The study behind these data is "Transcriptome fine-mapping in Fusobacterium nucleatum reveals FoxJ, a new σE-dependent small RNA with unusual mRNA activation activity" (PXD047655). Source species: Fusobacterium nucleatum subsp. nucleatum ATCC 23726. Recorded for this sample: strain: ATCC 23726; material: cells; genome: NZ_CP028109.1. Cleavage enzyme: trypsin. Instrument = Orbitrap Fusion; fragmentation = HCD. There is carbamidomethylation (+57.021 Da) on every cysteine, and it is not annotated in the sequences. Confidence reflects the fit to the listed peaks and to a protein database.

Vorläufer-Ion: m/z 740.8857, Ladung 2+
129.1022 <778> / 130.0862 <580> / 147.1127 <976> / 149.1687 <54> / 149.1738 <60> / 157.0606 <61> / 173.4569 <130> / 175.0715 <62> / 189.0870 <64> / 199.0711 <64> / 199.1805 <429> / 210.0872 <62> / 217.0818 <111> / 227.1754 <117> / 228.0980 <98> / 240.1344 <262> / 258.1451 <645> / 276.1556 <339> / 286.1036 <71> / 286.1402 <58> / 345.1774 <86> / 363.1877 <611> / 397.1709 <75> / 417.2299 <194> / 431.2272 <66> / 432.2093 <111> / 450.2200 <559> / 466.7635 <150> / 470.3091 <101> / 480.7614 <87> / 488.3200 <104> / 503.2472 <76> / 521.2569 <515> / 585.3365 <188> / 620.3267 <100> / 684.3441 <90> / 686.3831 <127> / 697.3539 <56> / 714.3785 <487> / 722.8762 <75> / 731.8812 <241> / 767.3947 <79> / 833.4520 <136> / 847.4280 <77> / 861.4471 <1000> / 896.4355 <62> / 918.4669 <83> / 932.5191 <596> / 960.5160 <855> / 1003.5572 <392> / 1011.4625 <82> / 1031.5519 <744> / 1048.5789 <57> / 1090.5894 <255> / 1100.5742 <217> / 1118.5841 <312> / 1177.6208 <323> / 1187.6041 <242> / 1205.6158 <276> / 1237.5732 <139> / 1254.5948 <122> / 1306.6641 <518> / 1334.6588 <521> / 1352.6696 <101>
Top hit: IISRDEFVASSEK (confidence 0.99)
Modified residues: none; Error: -0.1 ppm; Share of listed intensity explained: 90%; Bond coverage: 11 of 12; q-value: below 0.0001; Organism: Fusobacterium nucleatum; Observed mass: 1479.757 Da
Fragment ions: 129.1022: y1-H2O | 130.0862: y1-NH3 | 147.1127: y1 | 157.0606: int. SS-H2O | 175.0715: int. SS | 189.0870: int. SE-CO | 199.0711: int. SE-H2O | 199.1805: a2 | 217.0818: int. SE | 227.1754: b2 | 258.1451: y2-H2O | 276.1556: y2 | 345.1774: y3-H2O | 363.1877: y3 | 431.2272: b7++ | 432.2093: y4-H2O | 450.2200: y4 | 470.3091: b4 | 480.7614: b8++ | 503.2472: y5-H2O | 521.2569: y5 | 585.3365: b5 | 620.3267: y6 | 684.3441: y12++ | 686.3831: a6 | 697.3539: b6-NH3 | 714.3785: b6 | 731.8812: precursor-H2O++ | 767.3947: y7 | 833.4520: a7 | 861.4471: b7 | 896.4355: y8 | 932.5191: a8 | 960.5160: b8 | 1003.5572: a9 | 1011.4625: y9 | 1031.5519: b9 | 1090.5894: a10 | 1100.5742: b10-H2O | 1118.5841: b10 | 1177.6208: a11 | 1187.6041: b11-H2O | 1205.6158: b11 | 1237.5732: y11-NH3 | 1254.5948: y11 | 1306.6641: a12 | 1334.6588: b12